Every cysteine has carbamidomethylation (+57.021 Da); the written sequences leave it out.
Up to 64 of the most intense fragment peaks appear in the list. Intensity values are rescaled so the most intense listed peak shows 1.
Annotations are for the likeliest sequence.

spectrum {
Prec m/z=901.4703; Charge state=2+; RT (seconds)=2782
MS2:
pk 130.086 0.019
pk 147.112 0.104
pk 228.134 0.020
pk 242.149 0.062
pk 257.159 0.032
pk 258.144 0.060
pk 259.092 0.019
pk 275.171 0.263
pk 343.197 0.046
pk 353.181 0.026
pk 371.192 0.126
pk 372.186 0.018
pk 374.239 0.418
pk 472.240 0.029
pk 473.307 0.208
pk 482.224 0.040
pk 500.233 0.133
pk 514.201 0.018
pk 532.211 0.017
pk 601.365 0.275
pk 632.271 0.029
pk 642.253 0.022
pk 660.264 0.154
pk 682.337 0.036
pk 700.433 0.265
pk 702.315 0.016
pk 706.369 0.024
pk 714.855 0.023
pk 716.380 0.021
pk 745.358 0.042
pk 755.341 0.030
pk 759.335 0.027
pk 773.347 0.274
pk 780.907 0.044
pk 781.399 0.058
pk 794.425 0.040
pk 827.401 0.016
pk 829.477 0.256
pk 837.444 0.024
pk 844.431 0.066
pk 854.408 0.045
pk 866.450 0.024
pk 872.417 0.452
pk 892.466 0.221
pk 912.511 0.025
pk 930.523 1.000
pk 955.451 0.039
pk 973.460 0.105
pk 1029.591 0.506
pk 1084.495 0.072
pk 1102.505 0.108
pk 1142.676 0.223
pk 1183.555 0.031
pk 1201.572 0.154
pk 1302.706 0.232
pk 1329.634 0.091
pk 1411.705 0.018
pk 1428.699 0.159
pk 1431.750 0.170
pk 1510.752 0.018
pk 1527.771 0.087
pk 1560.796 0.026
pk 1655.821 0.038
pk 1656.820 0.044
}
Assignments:
* 147.112 = y(1) +K
* 275.171 = y(2) +Q
* 374.239 = y(3) +V
* 473.307 = y(4) +V
* 601.365 = y(5) +Q
* 700.433 = y(6) +V
* 829.477 = y(7) +E
* 930.523 = y(8) +T
* 1029.591 = y(9) +V
* 1142.676 = y(10) +L
* 1302.706 = y(11) +C
* 1431.750 = y(12) +E
* 716.380 = y(12)(2+)
* 1560.796 = y(13) +E
* 837.444 = y(14)(2+) +L
* 242.149 = b(3) +AGL
* 371.192 = b(4) +E
* 500.233 = b(5) +E
* 660.264 = b(6) +C
* 773.347 = b(7) +L
* 872.417 = b(8) +V
* 973.460 = b(9) +T
* 1102.505 = b(10) +E
* 1201.572 = b(11) +V
* 1329.634 = b(12) +Q
* 1428.699 = b(13) +V
* 1527.771 = b(14) +V
* 1655.821 = b(15) +Q
* 130.086 = y(1)-17
* 257.159 = y(2)-18
* 258.144 = y(2)-17
* 912.511 = y(8)-18
* 353.181 = b(4)-18
* 482.224 = b(5)-18
* 642.253 = b(6)-18
* 755.341 = b(7)-18
* 854.408 = b(8)-18
* 955.451 = b(9)-18
* 1084.495 = b(10)-18
* 1183.555 = b(11)-18
* 1510.752 = b(14)-17
* 343.197 = a(4)
* 472.240 = a(5)
* 632.271 = a(6)
* 745.358 = a(7)
* 892.466 = precursor-18(2+)
* 228.134 = internal VQ
* 259.092 = internal EE
* 1656.820 = b(15)+i
Ranking:
1. AGLEECLVTEVQVVQK - 99%
Formula: C77H132N20O27S; Calculated mass: 1800.9292 Da; Mass error: -1.7 ppm; Share of listed intensity explained: 94%; Bonds covered: 14 of 15; Measured neutral mass: 1800.926 Da; Order not shown by the fragments: A1-G2

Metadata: Experimental condition: run type: standard. Note that fragmentation was by HCD. The sample consists of synthetic peptides.